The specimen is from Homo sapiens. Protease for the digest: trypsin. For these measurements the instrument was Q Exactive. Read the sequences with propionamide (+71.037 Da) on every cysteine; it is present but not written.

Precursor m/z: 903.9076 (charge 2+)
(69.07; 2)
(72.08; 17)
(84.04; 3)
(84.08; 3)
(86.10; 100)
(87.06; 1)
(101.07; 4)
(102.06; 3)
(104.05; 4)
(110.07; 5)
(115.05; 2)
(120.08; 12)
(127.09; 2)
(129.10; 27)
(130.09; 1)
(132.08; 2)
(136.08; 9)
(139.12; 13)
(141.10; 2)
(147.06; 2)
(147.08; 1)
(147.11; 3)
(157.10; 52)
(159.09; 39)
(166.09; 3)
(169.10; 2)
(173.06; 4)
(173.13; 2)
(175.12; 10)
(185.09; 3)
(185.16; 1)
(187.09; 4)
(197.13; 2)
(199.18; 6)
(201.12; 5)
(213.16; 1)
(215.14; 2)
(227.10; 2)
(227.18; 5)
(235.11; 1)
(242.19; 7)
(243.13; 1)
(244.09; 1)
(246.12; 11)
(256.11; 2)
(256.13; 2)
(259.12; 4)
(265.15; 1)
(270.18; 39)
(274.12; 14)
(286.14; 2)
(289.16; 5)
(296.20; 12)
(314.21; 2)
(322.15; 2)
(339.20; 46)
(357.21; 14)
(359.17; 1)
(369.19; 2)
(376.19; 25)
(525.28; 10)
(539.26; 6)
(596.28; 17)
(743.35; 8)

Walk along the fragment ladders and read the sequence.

Converting the precursor at m/z 903.9076 (2+) to neutral mass gives 1805.801 Da.

y ladder, read from the C-terminal end, beginning with water plus a proton (19.018):
y1 175.12: +156.10 = R
y2 289.16: +114.04 = N
y3 376.19: +87.03 = S
y4 539.26: +163.07 = Y
y5 596.28: +57.02 = G
y6 743.35: +147.07 = F
Interval from the last y ion to the full peptide (MH+): 1063.46 = an unread stretch

b series | from N-terminus | start H+ (1.007):
b(n) 157.10: +156.09 = a gap that fits R, or G + V (order open)
b(n) 270.18: +113.08 = L/I
b(n) 357.21: +87.03 = S

Between the cleavages of b 357.21 and y 743.35, by the precursor mass: 707.26 = an unread stretch

Reading, N- to C-terminus: <156.09>LS<707.26>FGYSNR (unresolved stretches are given as masses). Each L may be isoleucine.

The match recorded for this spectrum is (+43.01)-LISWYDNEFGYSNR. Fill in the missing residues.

156.09 Da is (+43.01)-L, whose residues add up to 156.090.
707.26 Da is WYDNE, whose residues add up to 707.255.
Its calculated mass is 1805.801 Da, and the precursor gives 1805.801.

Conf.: very likely
Marked peaks:
175.12,y1
289.16,y2
376.19,y3
539.26,y4
596.28,y5
743.35,y6
157.10,b1
270.18,b2
357.21,b3
359.17,y3-17
339.20,b3-18
525.28,b4-18
129.10,a1
242.19,a2
173.13,internal-IS-28
201.12,internal-IS
244.09,internal-NE
246.12,internal-SW-28
256.11,internal-SW-18
274.12,internal-SW
84.04,immonium E-18
86.10,immonium L/I
87.06,immonium N
102.06,immonium E
120.08,immonium F
136.08,immonium Y
159.09,immonium W